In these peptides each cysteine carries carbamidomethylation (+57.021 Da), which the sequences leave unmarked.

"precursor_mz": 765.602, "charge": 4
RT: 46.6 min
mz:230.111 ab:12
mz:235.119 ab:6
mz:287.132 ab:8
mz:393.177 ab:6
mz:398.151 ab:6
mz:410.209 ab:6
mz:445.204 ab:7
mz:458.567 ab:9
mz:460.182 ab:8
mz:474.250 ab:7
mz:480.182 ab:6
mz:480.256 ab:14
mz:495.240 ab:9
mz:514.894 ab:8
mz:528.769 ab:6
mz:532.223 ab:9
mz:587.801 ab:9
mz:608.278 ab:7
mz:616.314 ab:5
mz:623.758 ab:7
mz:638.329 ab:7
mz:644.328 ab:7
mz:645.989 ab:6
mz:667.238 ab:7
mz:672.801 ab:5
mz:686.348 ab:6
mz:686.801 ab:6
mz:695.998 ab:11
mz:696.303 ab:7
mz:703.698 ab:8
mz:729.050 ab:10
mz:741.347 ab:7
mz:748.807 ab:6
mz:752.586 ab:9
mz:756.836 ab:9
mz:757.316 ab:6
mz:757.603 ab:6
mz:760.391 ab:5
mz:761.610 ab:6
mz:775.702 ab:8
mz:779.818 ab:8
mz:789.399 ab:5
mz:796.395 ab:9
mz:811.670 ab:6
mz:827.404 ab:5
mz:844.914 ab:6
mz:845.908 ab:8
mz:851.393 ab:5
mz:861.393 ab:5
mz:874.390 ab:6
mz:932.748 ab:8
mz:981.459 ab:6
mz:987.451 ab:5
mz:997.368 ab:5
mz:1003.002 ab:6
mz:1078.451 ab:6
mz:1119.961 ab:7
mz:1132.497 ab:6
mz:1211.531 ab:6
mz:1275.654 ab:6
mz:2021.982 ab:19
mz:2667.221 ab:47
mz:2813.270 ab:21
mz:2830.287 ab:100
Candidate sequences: {"TQYSEEYHSFVNGQNTTQGGTHLAAYR": "90%"}
Mods: none
Calculated monoisotopic mass: 3058.3805 Da
Share of listed intensity explained: 44%
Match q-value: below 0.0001
Residues the ladder does not order: T1-Q2, S4-H8, S9-V11, N12-N15, T17-L23, A24-R27
Marked peaks: b2 = 230.111, b3 = 393.177, internal QNTT = 445.204, y4 = 480.256, y10-NH3++ = 528.769, y11++ = 587.801, y12++ = 638.329, y13-H2O++ = 686.348, y16++ = 844.914, y12 = 1275.654, y19 = 2021.982, y24 = 2667.221, y25-NH3 = 2813.270, y25 = 2830.287

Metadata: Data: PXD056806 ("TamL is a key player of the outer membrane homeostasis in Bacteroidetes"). The sample material stems from Flavobacterium johnsoniae. Sample details: medium: CYE medium. Peptides were produced with trypsin as the protease. The data come from timsTOF Pro.